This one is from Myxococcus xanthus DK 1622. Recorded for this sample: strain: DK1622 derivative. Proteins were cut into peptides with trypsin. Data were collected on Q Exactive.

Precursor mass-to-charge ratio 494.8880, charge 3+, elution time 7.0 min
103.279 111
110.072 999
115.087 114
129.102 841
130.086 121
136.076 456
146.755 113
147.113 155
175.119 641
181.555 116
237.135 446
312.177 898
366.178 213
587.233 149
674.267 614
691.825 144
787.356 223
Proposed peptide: KM(+15.99)M(+15.99)TATLSC(+57.02)DHR, probable
Modifications: oxidation on M2, oxidation on M3 and carbamidomethylation on C9 | Precursor mass error: -0.2 ppm | Share of listed intensity explained: 55% | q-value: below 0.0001 | From protein: Acetyltransferase component of pyruvate dehydrogenase complex (pdhC, Q1D8Y6) | Protein positions: 490-501 | Neutral mass: 1481.642 Da
Peak annotations:
110.072 → immonium H
175.119 → y1
312.177 → y2
587.233 → y4
674.267 → y5
787.356 → y6